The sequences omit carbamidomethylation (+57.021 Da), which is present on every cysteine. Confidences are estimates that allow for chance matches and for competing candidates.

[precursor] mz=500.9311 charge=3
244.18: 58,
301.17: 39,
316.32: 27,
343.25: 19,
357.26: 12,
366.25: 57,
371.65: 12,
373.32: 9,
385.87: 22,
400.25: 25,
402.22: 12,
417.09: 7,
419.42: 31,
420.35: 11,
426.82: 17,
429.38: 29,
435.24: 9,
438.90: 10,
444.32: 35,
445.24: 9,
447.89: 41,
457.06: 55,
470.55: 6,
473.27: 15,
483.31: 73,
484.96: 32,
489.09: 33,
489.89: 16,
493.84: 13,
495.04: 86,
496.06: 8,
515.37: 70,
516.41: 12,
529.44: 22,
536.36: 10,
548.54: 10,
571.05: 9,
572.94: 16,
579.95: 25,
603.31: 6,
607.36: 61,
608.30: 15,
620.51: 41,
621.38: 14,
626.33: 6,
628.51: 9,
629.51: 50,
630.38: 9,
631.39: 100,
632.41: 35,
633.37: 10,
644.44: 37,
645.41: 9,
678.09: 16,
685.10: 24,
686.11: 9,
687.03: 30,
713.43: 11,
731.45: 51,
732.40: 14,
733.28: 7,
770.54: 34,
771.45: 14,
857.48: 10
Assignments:
244.18 → y2
343.25 → y3
366.25 → y7 2+
373.32 → b3
385.87 → b6 2+
429.38 → b7 2+
444.32 → y4
445.24 → y4 13C
447.89 → y8 2+
483.31 → y9 2+
493.84 → b8 2+
495.04 → p-H2O 3+
515.37 → y5
516.41 → y5 13C
529.44 → b9 2+
536.36 → b4
579.95 → b10 2+
607.36 → b5
608.30 → b5 13C
626.33 → y6-H2O
629.51 → b11 2+
644.44 → y6
645.41 → y6 13C
678.09 → b12 2+ or y12-H2O 2+
687.03 → y12 2+
731.45 → y7
732.40 → y7 13C
770.54 → b6
771.45 → b6 13C
857.48 → b7
Proposed peptide: KMLYAYSEATVPK
Estimated probability: 99%
Modifications: none | Elemental formula: C69H109N15O20S | Calculated monoisotopic mass: 1499.7694 Da | Precursor mass error: +1.4 ppm | Explained intensity: 58% | Cleavages seen: 10 of 12 | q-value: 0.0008 | Protein: Methylmalonyl-CoA carboxyltransferase (H641_04588, U1EZ43) | Protein positions: 391-403 | Precursor neutral mass: 1499.771 Da | Specificity: one end was not made by the enzyme | Order not fixed by the main ion series: M2-L3, P12-K13

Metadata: The sample was prepared from Cutibacterium granulosum DSM 20700. Peptides were generated by digestion with trypsin. Data were collected with CID fragmentation on Orbitrap Fusion Lumos. Fragments were measured at unit resolution, so match them within 0.5 m/z.